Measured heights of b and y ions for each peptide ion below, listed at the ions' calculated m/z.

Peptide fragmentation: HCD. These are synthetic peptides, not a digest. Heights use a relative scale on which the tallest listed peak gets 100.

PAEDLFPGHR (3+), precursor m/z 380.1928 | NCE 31
156.593 1 y2^2
169.097 9 b2
175.119 15 y1
185.103 1 y3^2
233.630 36 y4^2
298.140 14 b3
307.164 1 y5^2
312.178 5 y2
369.199 30 y3
413.167 52 b4
421.219 1 y7^2
466.252 100 y4
526.251 18 b5
613.320 3 y5
673.319 1 b6
726.405 1 y6
841.432 1 y7

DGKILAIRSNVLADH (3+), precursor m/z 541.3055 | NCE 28
156.077 42 y1
173.056 1 b2
271.104 13 y2
301.151 19 b3
342.141 8 y3
414.235 27 b4
434.274 2 b8^2
455.225 5 y4
456.238 4 y8^2
477.790 1 b9^2
512.780 10 y9^2
527.319 9 b5
534.812 3 b10^2
548.299 42 y10^2
554.293 1 y5
584.346 6 b11^2
598.356 3 b6
604.841 100 y11^2
640.888 3 b12^2
661.383 78 y12^2
676.406 4 b13^2
711.440 1 b7
725.430 3 y13^2
733.920 13 b14^2
753.941 1 y14^2
755.368 1 y7
867.541 3 b8
1068.616 1 b10
1095.591 1 y10
1167.684 3 b11

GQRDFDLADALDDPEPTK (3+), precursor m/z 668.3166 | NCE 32
147.113 26 y1
186.087 5 b2
248.160 5 y2
342.188 2 b3
345.213 76 y3
360.159 5 b6^2
416.701 11 b7^2
452.220 8 b8^2
457.215 3 b4
457.727 2 y8^2
509.733 18 b9^2
545.252 6 b10^2
571.309 100 y5
642.820 3 y12^2
686.336 22 y6
719.311 63 b6
801.362 57 y7
829.868 3 b15^2
832.395 30 b7
903.432 18 b8
914.447 33 y8
985.484 14 y9
1018.459 33 b9
1089.496 30 b10
1100.511 18 y10
1171.548 5 y11
1432.634 2 b13

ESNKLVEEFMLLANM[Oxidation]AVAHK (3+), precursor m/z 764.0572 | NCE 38
147.113 27 y1
217.082 11 b2
284.172 100 y2
355.209 88 y3
393.700 11 y7^2
429.219 4 y8^2
454.277 33 y4
459.220 18 b4
465.232 19 b8^2
525.314 48 y5
538.767 17 b9^2
572.304 34 b5
671.372 31 b6
672.350 26 y6
786.393 47 y7
800.415 25 b7
857.430 96 y8
929.457 72 b8
970.514 51 y9
1076.526 62 b9
1083.598 19 y10
1207.566 34 b10
1214.638 6 y11
1320.650 14 b11

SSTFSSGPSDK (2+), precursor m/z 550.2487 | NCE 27
147.113 3 y1
175.071 18 b2
262.140 3 y2
276.119 8 b3
349.172 1 y3
412.693 5 y8^2
423.187 3 b4
446.225 9 y4
463.217 14 y9^2
503.246 22 y5
506.733 2 y10^2
510.219 3 b5
590.278 32 y6
677.310 100 y7
824.378 65 y8
925.426 41 y9
1012.458 2 y10

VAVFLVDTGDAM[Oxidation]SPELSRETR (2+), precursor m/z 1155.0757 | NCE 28
175.119 8 y1
270.181 6 b3
276.167 18 y2
405.209 3 y3
417.250 6 b4
530.334 17 b5
629.402 9 b6
646.817 51 y11^2
648.342 3 y5
744.429 8 b7
761.426 5 y6
783.365 100 y14^2
840.878 4 y15^2
845.477 5 b8
890.413 3 y16^2
987.522 4 y8
1017.525 14 b10
1020.489 4 y18^2
1088.562 5 b11
1292.626 21 y11
1322.630 2 b13

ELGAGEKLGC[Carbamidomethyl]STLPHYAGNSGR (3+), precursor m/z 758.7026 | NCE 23
175.119 4 y1
243.134 6 b2
300.155 4 b3
371.193 6 b4
431.202 7 y8^2
479.728 100 y9^2
490.237 10 y5
536.270 10 y10^2
557.257 7 b6
561.274 25 y6
602.287 6 b12^2
658.829 4 b13^2
685.352 6 b7
710.325 6 y13^2
724.337 28 y7
738.836 43 y14^2
775.885 22 b15^2
795.378 23 y15^2
798.436 11 b8
857.417 14 b16^2
859.426 20 y16^2
861.396 14 y8
892.935 8 b17^2
923.947 4 y17^2
952.458 24 y18^2
958.449 59 y9
987.976 5 y19^2
1016.487 34 y20^2
1203.567 5 b12
1316.651 28 b13
1955.928 3 b19

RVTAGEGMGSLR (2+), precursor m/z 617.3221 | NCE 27
175.119 85 y1
288.203 8 y2
357.224 8 b3
428.262 11 b4
430.208 14 b9^2
539.271 8 y11^2
563.297 10 y5
614.326 100 b6
620.318 100 y6
671.347 12 b7
802.388 28 b8
806.383 19 y8
859.409 19 b9
877.420 13 y9
946.441 48 b10
978.467 33 y10
1059.525 65 b11
1077.536 56 y11